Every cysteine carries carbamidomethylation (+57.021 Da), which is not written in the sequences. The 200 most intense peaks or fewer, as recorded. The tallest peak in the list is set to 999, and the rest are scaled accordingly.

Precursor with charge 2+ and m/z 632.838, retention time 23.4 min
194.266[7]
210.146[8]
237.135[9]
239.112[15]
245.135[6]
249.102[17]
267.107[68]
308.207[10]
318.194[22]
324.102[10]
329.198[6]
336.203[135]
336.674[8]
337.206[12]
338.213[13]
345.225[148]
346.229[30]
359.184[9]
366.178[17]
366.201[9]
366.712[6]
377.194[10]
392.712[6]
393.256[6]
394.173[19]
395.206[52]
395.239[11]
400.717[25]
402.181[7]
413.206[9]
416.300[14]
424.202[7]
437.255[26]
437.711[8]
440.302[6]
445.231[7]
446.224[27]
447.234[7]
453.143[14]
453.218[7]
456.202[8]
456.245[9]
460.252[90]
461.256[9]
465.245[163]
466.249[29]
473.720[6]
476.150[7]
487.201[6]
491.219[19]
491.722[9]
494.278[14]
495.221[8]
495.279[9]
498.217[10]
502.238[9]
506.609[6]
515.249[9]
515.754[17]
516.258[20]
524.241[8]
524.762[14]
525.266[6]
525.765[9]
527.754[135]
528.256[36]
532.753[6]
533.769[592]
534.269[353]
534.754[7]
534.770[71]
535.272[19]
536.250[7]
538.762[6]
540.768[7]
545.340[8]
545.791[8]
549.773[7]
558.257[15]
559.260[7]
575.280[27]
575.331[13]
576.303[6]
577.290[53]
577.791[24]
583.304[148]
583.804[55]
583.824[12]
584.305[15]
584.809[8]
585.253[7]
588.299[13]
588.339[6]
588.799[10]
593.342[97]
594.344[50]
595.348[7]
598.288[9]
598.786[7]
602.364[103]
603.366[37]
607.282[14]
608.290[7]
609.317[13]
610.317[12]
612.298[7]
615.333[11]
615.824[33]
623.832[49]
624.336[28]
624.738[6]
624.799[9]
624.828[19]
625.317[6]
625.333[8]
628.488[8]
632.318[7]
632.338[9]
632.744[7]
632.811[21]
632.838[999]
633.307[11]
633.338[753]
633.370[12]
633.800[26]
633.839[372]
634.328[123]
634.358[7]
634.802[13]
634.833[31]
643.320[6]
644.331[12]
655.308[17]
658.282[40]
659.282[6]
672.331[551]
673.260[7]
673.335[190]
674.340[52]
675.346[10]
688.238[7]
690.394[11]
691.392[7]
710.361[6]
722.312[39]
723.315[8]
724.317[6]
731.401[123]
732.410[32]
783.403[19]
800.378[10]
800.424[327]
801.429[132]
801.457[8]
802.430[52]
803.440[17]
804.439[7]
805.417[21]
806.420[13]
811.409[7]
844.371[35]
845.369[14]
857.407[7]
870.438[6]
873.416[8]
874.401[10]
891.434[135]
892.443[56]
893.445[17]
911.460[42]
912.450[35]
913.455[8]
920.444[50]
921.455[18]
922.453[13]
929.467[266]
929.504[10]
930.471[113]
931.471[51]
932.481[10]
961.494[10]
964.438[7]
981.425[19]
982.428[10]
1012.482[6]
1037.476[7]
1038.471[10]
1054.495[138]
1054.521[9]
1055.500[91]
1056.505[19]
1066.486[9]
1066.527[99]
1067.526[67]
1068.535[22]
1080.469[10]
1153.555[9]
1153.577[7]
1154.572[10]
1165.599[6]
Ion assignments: 237.135 = internal VH; 267.107 = internal HE; 308.207 = a3+; 318.194 = b3-H2O+; 336.203 = b3+; 337.206 = b3+ isotope; 345.225 = y3+; 346.229 = y3+ isotope; 366.178 = internal VHE; 377.194 = internal HEK-H2O; 395.206 = internal HEK; 400.717 = y7++; 447.234 = b4-H2O+; 460.252 = y4+; 461.256 = y4+ isotope; 465.245 = b4+; 466.249 = b4+ isotope; 498.217 = internal PDDLG; 524.762 = y9-H2O++; 525.266 = y9-H2O++ isotope; 533.769 = y9++; 534.269 = y9++ isotope; 534.770 = y9++ 2nd isotope; 535.272 = y9++ 3rd isotope; 558.257 = y5-NH3+; 559.260 = y5-NH3+ isotope; 575.280 = y5+; 575.331 = b5-H2O+; 583.304 = y10++; 583.804 = y10++ isotope; 584.305 = y10++ 2nd isotope; 584.809 = y10++ 3rd isotope; 593.342 = b5+; 594.344 = b5+ isotope; 595.348 = b5+ 2nd isotope; 623.832 = p-H2O++; 624.336 = p-H2O++ isotope; 632.838 = p++; 633.338 = p++ isotope; 633.839 = p++ 2nd isotope; 655.308 = y6-NH3+; 672.331 = y6+; 673.335 = y6+ isotope; 674.340 = y6+ 2nd isotope; 675.346 = y6+ 3rd isotope; 690.394 = b6+; 691.392 = b6+ isotope; 783.403 = y7-NH3+; 800.424 = y7+; 801.429 = y7+ isotope; 802.430 = y7+ 2nd isotope; 803.440 = y7+ 3rd isotope; 805.417 = b7+; 806.420 = b7+ isotope; 911.460 = y8-H2O+; 912.450 = y8-NH3+; 913.455 = y8-NH3+ isotope; 920.444 = b8+; 921.455 = b8+ isotope; 922.453 = b8+ 2nd isotope; 929.467 = y8+; 930.471 = y8+ isotope; 931.471 = y8+ 2nd isotope; 932.481 = y8+ 3rd isotope; 1066.527 = y9+; 1067.526 = y9+ isotope; 1068.535 = y9+ 2nd isotope; 1165.599 = y10+
Top candidate: VVHEKPDDLGR (confidence 99%)
Backbone bonds with an ion: 8 of 10
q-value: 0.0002
Neutral mass: 1263.661 Da
Cleavage: one end was not made by the enzyme
Order not fixed by the main ion series: L9-R11

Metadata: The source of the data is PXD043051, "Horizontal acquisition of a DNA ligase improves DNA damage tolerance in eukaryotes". Sample from Adineta vaga. Digestion: trypsin. Spectra from timsTOF Pro.